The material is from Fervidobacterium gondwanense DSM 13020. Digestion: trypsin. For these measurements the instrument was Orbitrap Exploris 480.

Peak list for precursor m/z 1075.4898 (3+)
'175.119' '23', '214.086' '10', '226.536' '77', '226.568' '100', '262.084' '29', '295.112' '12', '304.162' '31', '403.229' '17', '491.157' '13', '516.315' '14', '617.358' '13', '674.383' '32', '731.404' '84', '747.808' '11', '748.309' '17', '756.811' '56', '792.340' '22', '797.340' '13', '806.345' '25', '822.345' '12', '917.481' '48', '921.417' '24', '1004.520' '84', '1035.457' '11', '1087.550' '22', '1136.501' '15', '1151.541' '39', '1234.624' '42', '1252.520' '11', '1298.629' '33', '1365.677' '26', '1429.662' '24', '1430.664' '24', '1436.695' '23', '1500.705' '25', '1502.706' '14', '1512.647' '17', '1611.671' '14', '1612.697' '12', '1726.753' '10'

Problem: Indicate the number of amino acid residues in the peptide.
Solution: Its length is 29 residues.

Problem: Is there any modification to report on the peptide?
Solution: Yes. To report: carbamidomethylation on C2 and oxidation on M20.

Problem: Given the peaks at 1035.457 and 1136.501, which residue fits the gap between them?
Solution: Taking the difference yields 101.044, in agreement with threonine (T), residue mass 101.048.

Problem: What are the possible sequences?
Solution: TC[+57.0215]NDTVSKETSSSDVIAMFM[+15.9949]SWGGTLVER
Confidence: 99%

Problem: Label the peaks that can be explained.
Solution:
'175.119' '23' y1, '214.086' '10' n/a, '226.536' '77' n/a, '226.568' '100' n/a, '262.084' '29' b2, '295.112' '12' internal-FM[+15.9949], '304.162' '31' y2, '403.229' '17' y3, '491.157' '13' b4, '516.315' '14' y4, '617.358' '13' y5, '674.383' '32' y6, '731.404' '84' y7, '747.808' '11' b14-18^2, '748.309' '17' b14-17^2, '756.811' '56' b14^2, '792.340' '22' n/a, '797.340' '13' b15-18^2, '806.345' '25' b15^2, '822.345' '12' n/a, '917.481' '48' y8, '921.417' '24' n/a, '1004.520' '84' y9, '1035.457' '11' b9, '1087.550' '22' y10-64, '1136.501' '15' b10, '1151.541' '39' y10, '1234.624' '42' y11-64, '1252.520' '11' n/a, '1298.629' '33' y11, '1365.677' '26' n/a, '1429.662' '24' y12, '1430.664' '24' y12 iso1, '1436.695' '23' y13-64, '1500.705' '25' y13, '1502.706' '14' n/a, '1512.647' '17' n/a, '1611.671' '14' b15, '1612.697' '12' n/a, '1726.753' '10' n/a

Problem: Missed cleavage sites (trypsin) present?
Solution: Missed cleavages: 1; C-terminal to K8.

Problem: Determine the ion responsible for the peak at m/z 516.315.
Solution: m/z 516.315: y4, the last 4 residues (LVER), charge 1+.

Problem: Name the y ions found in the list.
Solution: y1, y2, y3, y4, y5, y6, y7, y8, y9, y10, y11, y12 and y13.

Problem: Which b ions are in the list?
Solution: b2, b4, b9, b10, b14 and b15.